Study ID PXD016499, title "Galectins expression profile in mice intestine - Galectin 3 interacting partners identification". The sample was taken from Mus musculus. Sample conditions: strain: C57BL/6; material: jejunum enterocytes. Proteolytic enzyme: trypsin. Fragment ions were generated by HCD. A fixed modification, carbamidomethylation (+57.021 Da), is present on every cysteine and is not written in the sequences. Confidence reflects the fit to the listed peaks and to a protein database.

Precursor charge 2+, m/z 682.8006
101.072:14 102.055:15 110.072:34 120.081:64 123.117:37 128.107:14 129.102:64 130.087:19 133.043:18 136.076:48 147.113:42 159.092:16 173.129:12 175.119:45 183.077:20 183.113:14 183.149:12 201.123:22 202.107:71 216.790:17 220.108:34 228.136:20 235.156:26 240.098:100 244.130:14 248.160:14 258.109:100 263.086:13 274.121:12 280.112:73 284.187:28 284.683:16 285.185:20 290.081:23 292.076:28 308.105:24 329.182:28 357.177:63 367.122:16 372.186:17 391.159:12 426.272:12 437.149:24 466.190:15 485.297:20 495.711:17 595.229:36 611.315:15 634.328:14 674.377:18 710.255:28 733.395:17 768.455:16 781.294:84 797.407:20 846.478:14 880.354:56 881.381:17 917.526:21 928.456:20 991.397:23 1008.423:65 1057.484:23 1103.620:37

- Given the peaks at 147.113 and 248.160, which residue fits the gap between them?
  The gap amounts to 101.047; the matching residue is threonine (T) at residue mass 101.048.

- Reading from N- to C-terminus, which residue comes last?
  Residue: lysine (K).

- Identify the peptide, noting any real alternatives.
  CFEMSSFVETK, probability 0.90

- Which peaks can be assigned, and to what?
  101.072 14 unknown
102.055 15 immonium E
110.072 34 unknown
120.081 64 immonium F
123.117 37 unknown
128.107 14 unknown
129.102 64 y1-18
130.087 19 y1-17
133.043 18 a1
136.076 48 unknown
147.113 42 y1
159.092 16 unknown
173.129 12 unknown
175.119 45 unknown
183.077 20 unknown
183.113 14 unknown
183.149 12 unknown
201.123 22 unknown
202.107 71 unknown
216.790 17 unknown
220.108 34 unknown
228.136 20 unknown
235.156 26 unknown
240.098 100 unknown
244.130 14 unknown
248.160 14 y2
258.109 100 unknown
263.086 13 unknown
274.121 12 unknown
280.112 73 a2
284.187 28 unknown
284.683 16 unknown
285.185 20 unknown
290.081 23 unknown
292.076 28 unknown
308.105 24 b2
329.182 28 unknown
357.177 63 unknown
367.122 16 unknown
372.186 17 unknown
391.159 12 unknown
426.272 12 unknown
437.149 24 b3
466.190 15 unknown
485.297 20 unknown
495.711 17 unknown
595.229 36 unknown
611.315 15 unknown
634.328 14 unknown
674.377 18 unknown
710.255 28 unknown
733.395 17 unknown
768.455 16 unknown
781.294 84 unknown
797.407 20 y7
846.478 14 unknown
880.354 56 unknown
881.381 17 unknown
917.526 21 unknown
928.456 20 y8
991.397 23 unknown
1008.423 65 unknown
1057.484 23 y9
1103.620 37 unknown